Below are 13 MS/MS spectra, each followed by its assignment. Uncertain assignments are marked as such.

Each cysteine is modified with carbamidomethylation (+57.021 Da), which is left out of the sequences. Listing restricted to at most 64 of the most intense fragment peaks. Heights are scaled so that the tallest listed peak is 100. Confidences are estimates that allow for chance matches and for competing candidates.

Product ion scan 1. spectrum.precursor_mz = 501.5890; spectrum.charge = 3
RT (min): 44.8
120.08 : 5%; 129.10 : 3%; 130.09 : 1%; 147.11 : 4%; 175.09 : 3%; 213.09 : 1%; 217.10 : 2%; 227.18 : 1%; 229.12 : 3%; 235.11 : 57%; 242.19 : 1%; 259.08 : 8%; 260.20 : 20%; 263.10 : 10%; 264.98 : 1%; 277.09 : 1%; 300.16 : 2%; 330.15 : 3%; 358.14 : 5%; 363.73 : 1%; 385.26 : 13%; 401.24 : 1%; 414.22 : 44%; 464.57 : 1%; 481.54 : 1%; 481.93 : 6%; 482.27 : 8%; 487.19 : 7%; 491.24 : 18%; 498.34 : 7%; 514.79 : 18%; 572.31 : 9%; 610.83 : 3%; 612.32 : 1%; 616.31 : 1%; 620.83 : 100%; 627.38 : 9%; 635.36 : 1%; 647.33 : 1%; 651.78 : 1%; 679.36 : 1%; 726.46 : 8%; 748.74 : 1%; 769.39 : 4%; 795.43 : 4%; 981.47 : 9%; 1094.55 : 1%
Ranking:
- DFPDSRPAIEDLK [90%]
Elemental formula: C66H103N17O23; Precursor error: +2.6 ppm; Bonds covered: 5 of 12
Peaks accounted for: 147.11 -> y1, 260.20 -> y2, 514.79 -> y9(2+), 572.31 -> y10(2+), 620.83 -> y11(2+), 414.22 -> y11(3+), 263.10 -> b2, 129.10 -> y1-H2O, 130.09 -> y1-NH3, 242.19 -> y2-H2O, 612.32 -> y11-NH3(2+), 235.11 -> a2, 213.09 -> internal PD, 229.12 -> internal DL, 120.08 -> Imm-F

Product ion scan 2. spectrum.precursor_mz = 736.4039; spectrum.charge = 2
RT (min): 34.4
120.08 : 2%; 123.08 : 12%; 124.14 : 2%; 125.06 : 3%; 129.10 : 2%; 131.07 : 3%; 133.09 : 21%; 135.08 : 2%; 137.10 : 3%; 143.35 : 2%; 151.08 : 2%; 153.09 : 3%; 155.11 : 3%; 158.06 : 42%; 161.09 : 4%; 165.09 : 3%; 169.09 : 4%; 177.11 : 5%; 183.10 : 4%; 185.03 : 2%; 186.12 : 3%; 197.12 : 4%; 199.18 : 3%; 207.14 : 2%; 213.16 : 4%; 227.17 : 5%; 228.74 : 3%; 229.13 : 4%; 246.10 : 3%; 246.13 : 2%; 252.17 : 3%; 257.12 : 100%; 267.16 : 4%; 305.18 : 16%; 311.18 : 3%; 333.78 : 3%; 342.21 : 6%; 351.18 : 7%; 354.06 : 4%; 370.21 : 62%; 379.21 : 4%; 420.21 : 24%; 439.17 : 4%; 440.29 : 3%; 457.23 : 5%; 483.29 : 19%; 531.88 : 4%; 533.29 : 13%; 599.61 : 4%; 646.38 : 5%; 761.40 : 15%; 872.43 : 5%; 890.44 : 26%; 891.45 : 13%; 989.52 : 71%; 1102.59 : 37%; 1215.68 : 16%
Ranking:
- [Carbamyl]-NVLIVEDIIDTGK [99%]
Elemental formula: C64H110N16O23; Precursor error: +0.2 ppm; Bonds covered: 10 of 12
Peaks accounted for: 305.18 -> y3, 420.21 -> y4, 533.29 -> y5, 646.38 -> y6, 761.40 -> y7, 890.44 -> y8, 989.52 -> y9, 1102.59 -> y10, 1215.68 -> y11, 158.06 -> b1, 257.12 -> b2, 370.21 -> b3, 483.29 -> b4, 129.10 -> y1-H2O, 186.12 -> y2-H2O, 872.43 -> y8-H2O, 229.13 -> a2, 342.21 -> a3, 199.18 -> internal LI-CO, 213.16 -> internal VL, 227.17 -> internal LI, 457.23 -> internal IVED

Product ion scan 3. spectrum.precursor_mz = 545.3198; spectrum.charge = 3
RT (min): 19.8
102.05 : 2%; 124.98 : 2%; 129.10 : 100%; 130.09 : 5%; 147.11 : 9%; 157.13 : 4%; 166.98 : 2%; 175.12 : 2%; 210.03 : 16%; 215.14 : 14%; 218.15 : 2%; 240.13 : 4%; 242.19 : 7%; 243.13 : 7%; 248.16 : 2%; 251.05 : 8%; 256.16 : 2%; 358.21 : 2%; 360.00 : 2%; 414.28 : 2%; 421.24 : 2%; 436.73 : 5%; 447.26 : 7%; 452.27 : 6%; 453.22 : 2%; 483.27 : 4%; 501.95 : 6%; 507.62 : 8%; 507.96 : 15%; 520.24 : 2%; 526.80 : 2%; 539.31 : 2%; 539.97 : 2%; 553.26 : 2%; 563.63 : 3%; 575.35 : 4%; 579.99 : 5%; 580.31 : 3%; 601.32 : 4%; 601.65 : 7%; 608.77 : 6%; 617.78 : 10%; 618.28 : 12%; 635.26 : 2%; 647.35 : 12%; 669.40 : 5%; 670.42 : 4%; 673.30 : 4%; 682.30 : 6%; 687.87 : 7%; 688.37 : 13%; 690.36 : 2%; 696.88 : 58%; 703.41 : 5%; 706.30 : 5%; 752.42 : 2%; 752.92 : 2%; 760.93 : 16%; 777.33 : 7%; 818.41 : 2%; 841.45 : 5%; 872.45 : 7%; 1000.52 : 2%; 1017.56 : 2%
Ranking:
- IKVGRDYVQKAQTK [99%]
Elemental formula: C72H124N22O21; Precursor error: +3.9 ppm; Bonds covered: 9 of 13
Peaks accounted for: 147.11 -> y1, 248.16 -> y2, 447.26 -> y4, 575.35 -> y5, 703.41 -> y6, 483.27 -> y8(2+), 647.35 -> y11(2+), 696.88 -> y12(2+), 760.93 -> y13(2+), 507.62 -> y13(3+), 242.19 -> b2, 669.40 -> b6, 129.10 -> y1-H2O, 130.09 -> y1-NH3, 358.21 -> y3-H2O, 687.87 -> y12-H2O(2+), 688.37 -> y12-NH3(2+), 752.42 -> y13-NH3(2+), 539.31 -> parent-H2O(3+), 752.92 -> y13-NH3(2+) M+1

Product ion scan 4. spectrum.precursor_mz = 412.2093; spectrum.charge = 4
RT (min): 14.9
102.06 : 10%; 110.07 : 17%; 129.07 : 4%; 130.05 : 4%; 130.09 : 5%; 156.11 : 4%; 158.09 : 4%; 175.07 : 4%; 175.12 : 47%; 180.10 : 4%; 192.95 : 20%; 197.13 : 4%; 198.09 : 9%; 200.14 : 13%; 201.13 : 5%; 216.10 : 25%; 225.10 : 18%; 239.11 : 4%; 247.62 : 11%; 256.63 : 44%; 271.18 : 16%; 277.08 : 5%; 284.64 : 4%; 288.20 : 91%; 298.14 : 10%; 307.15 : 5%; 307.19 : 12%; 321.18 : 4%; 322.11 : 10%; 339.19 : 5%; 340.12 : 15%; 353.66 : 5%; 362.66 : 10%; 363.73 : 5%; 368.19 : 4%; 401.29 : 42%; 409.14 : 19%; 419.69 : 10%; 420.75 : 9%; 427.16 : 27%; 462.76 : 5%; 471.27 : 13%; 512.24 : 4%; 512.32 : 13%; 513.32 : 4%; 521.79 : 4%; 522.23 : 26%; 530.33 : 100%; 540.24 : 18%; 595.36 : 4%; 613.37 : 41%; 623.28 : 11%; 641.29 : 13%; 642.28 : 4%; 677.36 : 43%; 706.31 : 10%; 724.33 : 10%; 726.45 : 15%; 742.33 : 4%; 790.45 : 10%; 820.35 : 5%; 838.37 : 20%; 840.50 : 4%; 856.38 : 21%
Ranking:
- DSHSLTTNIM[Oxidation]EILR [99%]
Elemental formula: C68H116N20O25S; Precursor error: -3.7 ppm; Bonds covered: 11 of 13
Peaks accounted for: 175.12 -> y1, 288.20 -> y2, 401.29 -> y3, 530.33 -> y4, 677.36 -> y5, 339.19 -> y5(2+), 790.45 -> y6, 340.12 -> b3, 427.16 -> b4, 540.24 -> b5, 641.29 -> b6, 742.33 -> b7, 856.38 -> b8, 623.28 -> b11(2+), 158.09 -> y1-NH3, 271.18 -> y2-NH3, 512.32 -> y4-H2O, 613.37 -> y5-CH4SO, 307.19 -> y5-CH4SO(2+), 726.45 -> y6-CH4SO, 840.50 -> y7-CH4SO, 322.11 -> b3-H2O, 409.14 -> b4-H2O, 522.23 -> b5-H2O, 724.33 -> b7-H2O, 362.66 -> b7-H2O(2+), 838.37 -> b8-H2O, 419.69 -> b8-H2O(2+), 175.07 -> a2, 512.24 -> a5, 198.09 -> internal TN-H2O, 201.13 -> internal SL, 216.10 -> internal TN, 225.10 -> internal SH, 277.08 -> internal M[Oxidation]E, 102.06 -> Imm-E, 110.07 -> Imm-H

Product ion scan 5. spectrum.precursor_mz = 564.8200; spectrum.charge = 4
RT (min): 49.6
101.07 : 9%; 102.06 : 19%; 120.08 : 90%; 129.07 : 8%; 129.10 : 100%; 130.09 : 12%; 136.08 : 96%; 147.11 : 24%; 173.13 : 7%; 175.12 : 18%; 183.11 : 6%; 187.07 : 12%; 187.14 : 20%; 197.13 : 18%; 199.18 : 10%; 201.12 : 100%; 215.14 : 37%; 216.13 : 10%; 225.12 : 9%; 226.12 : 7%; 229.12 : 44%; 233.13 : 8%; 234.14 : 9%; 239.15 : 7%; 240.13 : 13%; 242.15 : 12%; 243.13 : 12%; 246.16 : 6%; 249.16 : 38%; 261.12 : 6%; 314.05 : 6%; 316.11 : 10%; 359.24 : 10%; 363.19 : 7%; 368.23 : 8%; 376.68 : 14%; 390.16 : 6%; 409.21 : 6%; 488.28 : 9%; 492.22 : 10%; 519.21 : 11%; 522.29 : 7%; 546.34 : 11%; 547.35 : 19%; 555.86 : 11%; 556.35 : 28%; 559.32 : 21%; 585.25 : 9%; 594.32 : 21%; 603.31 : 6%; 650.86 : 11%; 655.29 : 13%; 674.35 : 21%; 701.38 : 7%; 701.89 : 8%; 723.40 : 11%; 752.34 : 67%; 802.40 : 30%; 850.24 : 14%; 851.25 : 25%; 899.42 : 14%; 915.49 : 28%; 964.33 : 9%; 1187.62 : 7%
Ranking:
- ELIQKELTIGSKLQDAEIAR selected as M+1 [90%]
Elemental formula: C98H171N27O33; Bonds covered: 13 of 19
Peaks accounted for: 175.12 -> y1, 246.16 -> y2, 359.24 -> y3, 488.28 -> y4, 559.32 -> y5, 674.35 -> y6, 802.40 -> y7, 915.49 -> y8, 522.29 -> y9(2+), 594.32 -> y11(2+), 650.86 -> y12(2+), 701.38 -> y13(2+), 243.13 -> b2, 225.12 -> b2-H2O, 723.40 -> b6-H2O, 102.06 -> a1, 215.14 -> a2, 316.11 -> internal DAE, 101.07 -> Imm-Q

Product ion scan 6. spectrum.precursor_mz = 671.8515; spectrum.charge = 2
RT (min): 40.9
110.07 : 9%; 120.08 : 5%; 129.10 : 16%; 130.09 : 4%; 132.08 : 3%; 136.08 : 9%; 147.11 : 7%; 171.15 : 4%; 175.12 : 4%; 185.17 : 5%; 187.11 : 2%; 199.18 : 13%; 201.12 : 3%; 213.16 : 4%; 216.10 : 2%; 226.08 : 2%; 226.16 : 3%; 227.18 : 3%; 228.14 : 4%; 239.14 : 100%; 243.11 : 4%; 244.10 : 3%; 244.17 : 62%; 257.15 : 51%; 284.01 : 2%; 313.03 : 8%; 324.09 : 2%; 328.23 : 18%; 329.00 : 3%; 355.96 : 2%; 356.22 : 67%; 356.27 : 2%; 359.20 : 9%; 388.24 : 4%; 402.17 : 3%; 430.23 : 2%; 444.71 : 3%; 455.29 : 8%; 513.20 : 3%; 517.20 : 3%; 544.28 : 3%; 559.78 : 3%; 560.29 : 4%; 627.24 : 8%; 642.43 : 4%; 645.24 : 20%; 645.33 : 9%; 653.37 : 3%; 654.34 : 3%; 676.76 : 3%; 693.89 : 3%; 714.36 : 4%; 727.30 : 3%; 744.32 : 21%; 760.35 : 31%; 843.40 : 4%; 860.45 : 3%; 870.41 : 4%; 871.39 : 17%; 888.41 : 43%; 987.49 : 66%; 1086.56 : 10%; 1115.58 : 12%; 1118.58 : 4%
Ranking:
- [Acetyl]-TLVVQDTNADPK [99%]
Elemental formula: C57H95N15O22; Precursor error: +8.1 ppm; Bonds covered: 9 of 11
Peaks accounted for: 147.11 -> y1, 244.17 -> y2, 359.20 -> y3, 430.23 -> y4, 544.28 -> y5, 760.35 -> y7, 888.41 -> y8, 444.71 -> y8(2+), 987.49 -> y9, 1086.56 -> y10, 257.15 -> b2, 356.22 -> b3, 455.29 -> b4, 129.10 -> y1-H2O, 130.09 -> y1-NH3, 226.16 -> y2-H2O, 870.41 -> y8-H2O, 871.39 -> y8-NH3, 239.14 -> b2-H2O, 328.23 -> a3, 185.17 -> internal LV-CO, 213.16 -> internal LV, 216.10 -> internal TN, 228.14 -> internal VQ, 244.10 -> internal QD, 402.17 -> internal DTNA

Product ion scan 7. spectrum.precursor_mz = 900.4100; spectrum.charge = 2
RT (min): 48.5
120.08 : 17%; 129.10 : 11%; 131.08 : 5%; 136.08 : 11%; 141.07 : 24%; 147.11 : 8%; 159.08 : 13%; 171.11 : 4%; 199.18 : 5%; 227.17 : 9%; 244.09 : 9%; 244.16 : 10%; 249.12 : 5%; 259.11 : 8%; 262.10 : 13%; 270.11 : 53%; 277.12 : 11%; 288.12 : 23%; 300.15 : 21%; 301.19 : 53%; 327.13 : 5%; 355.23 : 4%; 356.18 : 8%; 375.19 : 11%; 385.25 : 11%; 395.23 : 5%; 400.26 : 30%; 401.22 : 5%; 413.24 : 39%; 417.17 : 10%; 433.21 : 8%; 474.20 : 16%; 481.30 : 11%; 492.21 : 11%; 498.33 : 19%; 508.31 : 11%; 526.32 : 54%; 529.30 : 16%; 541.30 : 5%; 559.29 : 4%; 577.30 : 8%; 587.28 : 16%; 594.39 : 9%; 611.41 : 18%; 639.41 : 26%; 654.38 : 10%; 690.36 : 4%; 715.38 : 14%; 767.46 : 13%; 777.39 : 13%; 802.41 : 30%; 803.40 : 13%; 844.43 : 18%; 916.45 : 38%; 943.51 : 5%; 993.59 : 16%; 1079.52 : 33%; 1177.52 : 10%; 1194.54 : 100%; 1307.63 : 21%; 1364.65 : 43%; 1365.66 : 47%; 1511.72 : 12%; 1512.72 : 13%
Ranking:
- GTEFGIDYNSWEVGPK selected as M+1 [90%]
Elemental formula: C82H115N19O27; Bonds covered: 14 of 15
Peaks accounted for: 147.11 -> y1, 244.16 -> y2, 301.19 -> y3, 400.26 -> y4, 529.30 -> y5, 715.38 -> y6, 802.41 -> y7, 916.45 -> y8, 1079.52 -> y9, 1194.54 -> y10, 1307.63 -> y11, 1364.65 -> y12, 1511.72 -> y13, 159.08 -> b2, 288.12 -> b3, 492.21 -> b5, 129.10 -> y1-H2O, 1177.52 -> y10-NH3, 141.07 -> b2-H2O, 270.11 -> b3-H2O, 417.17 -> b4-H2O, 474.20 -> b5-H2O, 587.28 -> b6-H2O, 131.08 -> a2, 171.11 -> internal GI, 249.12 -> internal EF-CO, 259.11 -> internal EF-H2O, 277.12 -> internal EF, 433.21 -> internal FGID, 120.08 -> Imm-F, 136.08 -> Imm-Y, 1365.66 -> y12 M+1, 1512.72 -> y13 M+1

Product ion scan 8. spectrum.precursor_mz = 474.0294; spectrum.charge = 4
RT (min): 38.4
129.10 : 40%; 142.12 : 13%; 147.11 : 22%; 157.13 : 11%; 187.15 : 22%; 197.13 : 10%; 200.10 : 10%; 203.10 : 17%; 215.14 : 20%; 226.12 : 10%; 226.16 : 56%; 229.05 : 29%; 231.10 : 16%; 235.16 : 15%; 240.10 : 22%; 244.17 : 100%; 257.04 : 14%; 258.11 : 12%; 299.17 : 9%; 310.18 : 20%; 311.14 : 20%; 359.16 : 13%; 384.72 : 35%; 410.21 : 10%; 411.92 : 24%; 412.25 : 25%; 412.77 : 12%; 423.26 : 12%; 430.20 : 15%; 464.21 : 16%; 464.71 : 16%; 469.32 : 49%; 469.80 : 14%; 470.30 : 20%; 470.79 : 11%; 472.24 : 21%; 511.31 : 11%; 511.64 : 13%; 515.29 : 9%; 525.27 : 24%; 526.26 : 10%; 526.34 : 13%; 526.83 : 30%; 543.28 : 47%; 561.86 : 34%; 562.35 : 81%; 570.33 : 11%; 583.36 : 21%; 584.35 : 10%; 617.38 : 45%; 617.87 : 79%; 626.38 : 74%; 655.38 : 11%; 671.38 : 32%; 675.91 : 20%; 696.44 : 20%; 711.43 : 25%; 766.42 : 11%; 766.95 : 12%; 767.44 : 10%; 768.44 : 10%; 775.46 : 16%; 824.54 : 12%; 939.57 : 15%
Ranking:
- LTEQAVQAIN[Deamidated]KLNPKPK [70%]
- LTEQAVQ[Deamidated]AINKLNPKPK [25%]
Positional isomers that this scan does not fully resolve.
Peaks accounted for for the first candidate: 147.11 -> y1, 244.17 -> y2, 469.32 -> y4, 235.16 -> y4(2+), 583.36 -> y5, 696.44 -> y6, 824.54 -> y7, 412.77 -> y7(2+), 939.57 -> y8, 526.83 -> y9(2+), 562.35 -> y10(2+), 626.38 -> y11(2+), 675.91 -> y12(2+), 711.43 -> y13(2+), 775.46 -> y14(2+), 215.14 -> b2, 472.24 -> b4, 543.28 -> b5, 129.10 -> y1-H2O, 226.16 -> y2-H2O, 617.87 -> y11-NH3(2+), 766.95 -> y14-NH3(2+), 197.13 -> b2-H2O, 525.27 -> b5-H2O, 187.15 -> a2, 515.29 -> a5, 200.10 -> internal QA, 203.10 -> internal TE-CO, 231.10 -> internal TE, 240.10 -> internal EQ-H2O, 258.11 -> internal EQ, 299.17 -> internal QAV, 359.16 -> internal TEQ, 430.20 -> internal TEQA

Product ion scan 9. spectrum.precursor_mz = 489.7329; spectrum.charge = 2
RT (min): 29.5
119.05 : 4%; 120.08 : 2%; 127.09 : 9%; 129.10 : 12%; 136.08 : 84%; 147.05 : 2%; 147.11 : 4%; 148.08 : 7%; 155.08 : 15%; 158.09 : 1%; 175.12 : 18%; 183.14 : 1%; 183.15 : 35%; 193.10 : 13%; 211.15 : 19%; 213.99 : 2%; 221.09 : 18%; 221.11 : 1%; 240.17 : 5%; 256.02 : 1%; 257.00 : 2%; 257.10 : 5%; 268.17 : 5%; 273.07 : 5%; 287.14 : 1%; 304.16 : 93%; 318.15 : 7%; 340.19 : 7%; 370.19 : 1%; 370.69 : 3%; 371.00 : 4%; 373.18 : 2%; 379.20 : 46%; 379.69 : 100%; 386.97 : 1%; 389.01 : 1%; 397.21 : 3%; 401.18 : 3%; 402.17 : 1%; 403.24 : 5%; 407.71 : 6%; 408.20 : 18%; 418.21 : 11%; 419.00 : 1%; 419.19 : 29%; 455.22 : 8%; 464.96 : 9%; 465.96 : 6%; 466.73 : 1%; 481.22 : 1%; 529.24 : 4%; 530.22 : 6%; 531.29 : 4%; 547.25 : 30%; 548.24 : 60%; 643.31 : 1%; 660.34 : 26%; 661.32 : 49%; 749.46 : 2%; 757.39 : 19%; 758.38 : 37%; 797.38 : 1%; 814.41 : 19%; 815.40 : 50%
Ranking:
- YGPLEN[Deamidated]ER [99%]
Elemental formula: C42H63N11O16; Precursor error: +5.9 ppm; Bonds covered: 7 of 7
Peaks accounted for: 175.12 -> y1, 304.16 -> y2, 419.19 -> y3, 548.24 -> y4, 661.32 -> y5, 758.38 -> y6, 379.69 -> y6(2+), 815.40 -> y7, 408.20 -> y7(2+), 221.09 -> b2, 318.15 -> b3, 158.09 -> y1-NH3, 287.14 -> y2-NH3, 401.18 -> y3-H2O, 402.17 -> y3-NH3, 530.22 -> y4-H2O, 643.31 -> y5-H2O, 370.69 -> y6-H2O(2+), 193.10 -> a2, 481.22 -> parent-NH3(2+), 127.09 -> internal GP-CO, 155.08 -> internal GP, 183.15 -> internal PL-CO, 211.15 -> internal PL, 268.17 -> internal GPL, 340.19 -> internal PLE, 397.21 -> internal GPLE, 455.22 -> internal PLEN[Deamidated], 136.08 -> Imm-Y

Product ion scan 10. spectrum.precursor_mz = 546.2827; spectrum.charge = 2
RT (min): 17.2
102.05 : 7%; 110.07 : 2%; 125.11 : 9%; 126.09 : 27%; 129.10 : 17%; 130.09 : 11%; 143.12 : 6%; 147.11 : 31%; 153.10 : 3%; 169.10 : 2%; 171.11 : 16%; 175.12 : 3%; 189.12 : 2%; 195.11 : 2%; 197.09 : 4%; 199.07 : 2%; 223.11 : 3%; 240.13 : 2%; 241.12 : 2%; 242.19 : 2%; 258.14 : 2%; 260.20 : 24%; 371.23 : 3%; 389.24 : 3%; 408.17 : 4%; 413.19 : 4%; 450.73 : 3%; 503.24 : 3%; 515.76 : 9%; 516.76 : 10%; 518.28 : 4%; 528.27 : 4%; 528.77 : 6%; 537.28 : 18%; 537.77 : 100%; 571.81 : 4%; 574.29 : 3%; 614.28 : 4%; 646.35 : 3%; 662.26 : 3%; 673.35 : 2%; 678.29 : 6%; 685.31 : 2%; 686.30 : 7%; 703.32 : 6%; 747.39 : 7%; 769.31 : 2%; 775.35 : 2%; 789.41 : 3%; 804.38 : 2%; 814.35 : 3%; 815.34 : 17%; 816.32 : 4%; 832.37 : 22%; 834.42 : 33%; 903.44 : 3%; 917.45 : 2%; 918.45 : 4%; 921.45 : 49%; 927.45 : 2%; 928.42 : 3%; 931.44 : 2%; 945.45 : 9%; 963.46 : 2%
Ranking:
- [Acetyl]-KSSTQEEIK [99%]
Elemental formula: C45H78N12O19; Precursor error: +0.2 ppm; Bonds covered: 8 of 8
Peaks accounted for: 147.11 -> y1, 260.20 -> y2, 389.24 -> y3, 518.28 -> y4, 646.35 -> y5, 747.39 -> y6, 834.42 -> y7, 921.45 -> y8, 171.11 -> b1, 258.14 -> b2, 574.29 -> b5, 703.32 -> b6, 832.37 -> b7, 945.45 -> b8, 129.10 -> y1-H2O, 130.09 -> y1-NH3, 242.19 -> y2-H2O, 371.23 -> y3-H2O, 903.44 -> y8-H2O, 240.13 -> b2-H2O, 241.12 -> b2-NH3, 685.31 -> b6-H2O, 686.30 -> b6-NH3, 814.35 -> b7-H2O, 815.34 -> b7-NH3, 408.17 -> b7-NH3(2+), 927.45 -> b8-H2O, 928.42 -> b8-NH3, 143.12 -> a1, 804.38 -> a7, 917.45 -> a8, 537.28 -> parent-H2O(2+), 537.77 -> parent-NH3(2+), 102.05 -> Imm-E

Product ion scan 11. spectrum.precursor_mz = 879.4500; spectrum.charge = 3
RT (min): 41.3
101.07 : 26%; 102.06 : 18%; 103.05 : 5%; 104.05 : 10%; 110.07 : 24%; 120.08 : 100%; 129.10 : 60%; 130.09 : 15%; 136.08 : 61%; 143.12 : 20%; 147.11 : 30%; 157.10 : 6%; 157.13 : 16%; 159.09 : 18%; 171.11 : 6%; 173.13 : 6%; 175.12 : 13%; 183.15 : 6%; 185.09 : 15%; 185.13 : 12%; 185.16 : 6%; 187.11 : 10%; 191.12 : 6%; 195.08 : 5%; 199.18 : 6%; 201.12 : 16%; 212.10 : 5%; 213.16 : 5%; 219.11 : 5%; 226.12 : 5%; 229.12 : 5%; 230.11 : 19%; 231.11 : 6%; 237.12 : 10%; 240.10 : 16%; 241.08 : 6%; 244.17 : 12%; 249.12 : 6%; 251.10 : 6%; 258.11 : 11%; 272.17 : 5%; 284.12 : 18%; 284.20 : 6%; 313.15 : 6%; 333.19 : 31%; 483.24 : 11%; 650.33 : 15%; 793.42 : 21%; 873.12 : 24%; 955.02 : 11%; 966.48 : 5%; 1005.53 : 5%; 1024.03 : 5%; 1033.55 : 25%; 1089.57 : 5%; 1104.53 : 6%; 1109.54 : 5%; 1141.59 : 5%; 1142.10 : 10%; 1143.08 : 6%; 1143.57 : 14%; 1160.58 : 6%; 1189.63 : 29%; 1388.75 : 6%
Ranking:
- QEPSQGTTTFAVTSILRVAAEDWK selected as M+1 [60%]
Peaks accounted for: 147.11 -> y1, 333.19 -> y2, 1388.75 -> y12, 1033.55 -> y19(2+), 1189.63 -> y22(2+), 793.42 -> y22(3+), 258.11 -> b2, 129.10 -> y1-H2O, 130.09 -> y1-NH3, 240.10 -> b2-H2O, 241.08 -> b2-NH3, 1143.08 -> b22-H2O(2+), 1143.57 -> b22-NH3(2+), 101.07 -> a1, 230.11 -> a2, 873.12 -> parent-H2O(3+), 143.12 -> internal AV-CO, 157.10 -> internal PS-CO, 171.11 -> internal AV, 173.13 -> internal VT-CO, 185.09 -> internal PS, 191.12 -> internal FA-CO, 201.12 -> internal VT, 219.11 -> internal FA, 231.11 -> internal TF-H2O, 249.12 -> internal TF, 313.15 -> internal PSQ, 102.06 -> Imm-E, 120.08 -> Imm-F, 159.09 -> Imm-W

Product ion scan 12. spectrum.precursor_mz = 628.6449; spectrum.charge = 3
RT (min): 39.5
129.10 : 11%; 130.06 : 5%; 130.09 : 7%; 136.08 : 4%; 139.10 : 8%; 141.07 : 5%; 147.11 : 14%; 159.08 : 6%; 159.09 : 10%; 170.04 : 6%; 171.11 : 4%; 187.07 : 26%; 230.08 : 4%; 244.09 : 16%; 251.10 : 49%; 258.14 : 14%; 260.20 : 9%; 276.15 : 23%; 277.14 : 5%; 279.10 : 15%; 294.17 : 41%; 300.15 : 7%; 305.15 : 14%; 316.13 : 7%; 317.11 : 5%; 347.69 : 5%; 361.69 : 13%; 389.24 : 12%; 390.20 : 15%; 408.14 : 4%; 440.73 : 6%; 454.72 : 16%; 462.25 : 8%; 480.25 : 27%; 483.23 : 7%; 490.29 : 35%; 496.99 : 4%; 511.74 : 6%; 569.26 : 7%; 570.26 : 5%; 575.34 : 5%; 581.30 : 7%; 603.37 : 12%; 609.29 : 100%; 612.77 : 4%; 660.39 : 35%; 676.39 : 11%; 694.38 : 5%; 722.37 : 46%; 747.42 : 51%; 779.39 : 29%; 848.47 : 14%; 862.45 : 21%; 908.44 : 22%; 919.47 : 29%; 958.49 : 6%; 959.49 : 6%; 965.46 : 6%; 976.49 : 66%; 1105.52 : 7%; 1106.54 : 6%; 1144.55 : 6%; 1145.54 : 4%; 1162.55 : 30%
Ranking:
- RHWEIGEGGDSGLTIEK [99%]
Elemental formula: C81H126N24O28; Precursor error: -2.4 ppm; Bonds covered: 15 of 16
Peaks accounted for: 147.11 -> y1, 276.15 -> y2, 389.24 -> y3, 490.29 -> y4, 603.37 -> y5, 660.39 -> y6, 747.42 -> y7, 862.45 -> y8, 919.47 -> y9, 976.49 -> y10, 1162.55 -> y12, 294.17 -> b2, 480.25 -> b3, 609.29 -> b4, 305.15 -> b4(2+), 722.37 -> b5, 361.69 -> b5(2+), 779.39 -> b6, 390.20 -> b6(2+), 908.44 -> b7, 454.72 -> b7(2+), 965.46 -> b8, 483.23 -> b8(2+), 511.74 -> b9(2+), 569.26 -> b10(2+), 612.77 -> b11(2+), 129.10 -> y1-H2O, 130.09 -> y1-NH3, 258.14 -> y2-H2O, 958.49 -> y10-H2O, 1144.55 -> y12-H2O, 1145.54 -> y12-NH3, 277.14 -> b2-NH3, 581.30 -> a4, 694.38 -> a5, 159.08 -> internal GE-CO, 171.11 -> internal IG, 187.07 -> internal GE, 230.08 -> internal GGD, 244.09 -> internal GEG, 300.15 -> internal EIG, 316.13 -> internal WE, 317.11 -> internal GGDS, 159.09 -> Imm-W, 959.49 -> y10-H2O M+1

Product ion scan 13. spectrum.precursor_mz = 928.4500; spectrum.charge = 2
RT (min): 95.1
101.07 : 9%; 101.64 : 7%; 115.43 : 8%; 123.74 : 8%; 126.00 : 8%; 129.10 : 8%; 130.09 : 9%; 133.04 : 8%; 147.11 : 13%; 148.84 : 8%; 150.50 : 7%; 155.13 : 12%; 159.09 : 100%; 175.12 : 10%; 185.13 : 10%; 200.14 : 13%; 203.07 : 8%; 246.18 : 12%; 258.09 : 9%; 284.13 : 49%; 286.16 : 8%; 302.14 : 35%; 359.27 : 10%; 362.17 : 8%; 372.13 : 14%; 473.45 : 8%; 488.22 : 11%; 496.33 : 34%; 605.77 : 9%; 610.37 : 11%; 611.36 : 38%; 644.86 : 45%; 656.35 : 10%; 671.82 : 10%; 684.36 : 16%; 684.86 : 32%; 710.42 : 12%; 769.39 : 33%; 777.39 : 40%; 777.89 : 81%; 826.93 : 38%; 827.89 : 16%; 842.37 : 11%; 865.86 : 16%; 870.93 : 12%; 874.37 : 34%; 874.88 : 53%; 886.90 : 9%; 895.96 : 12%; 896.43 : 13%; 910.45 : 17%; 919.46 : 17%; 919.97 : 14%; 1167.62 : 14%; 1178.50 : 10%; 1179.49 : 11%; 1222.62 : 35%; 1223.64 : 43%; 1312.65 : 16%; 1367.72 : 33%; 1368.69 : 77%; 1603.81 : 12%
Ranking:
- DSVWGSGGGQQSVN[Deamidated]HLVK [90%]
- DSVWGSGGGQ[Deamidated]QSVNHLVK [5%]
Positional isomers that this scan does not fully resolve.
Elemental formula: C79H122N24O28; Precursor error: -0.3 ppm; Bonds covered: 11 of 17
Peaks accounted for for the first candidate: 147.11 -> y1, 246.18 -> y2, 359.27 -> y3, 496.33 -> y4, 611.36 -> y5, 710.42 -> y6, 1167.62 -> y11, 1368.69 -> y14, 684.86 -> y14(2+), 777.89 -> y15(2+), 870.93 -> y17(2+), 203.07 -> b2, 302.14 -> b3, 488.22 -> b4, 129.10 -> y1-H2O, 130.09 -> y1-NH3, 769.39 -> y15-NH3(2+), 284.13 -> b3-H2O, 919.46 -> parent-H2O(2+), 286.16 -> internal VW, 101.07 -> Imm-Q, 159.09 -> Imm-W

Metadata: Origin (species): Homo sapiens. Enzyme used for proteolysis: trypsin. The experiment used HCD for fragmentation.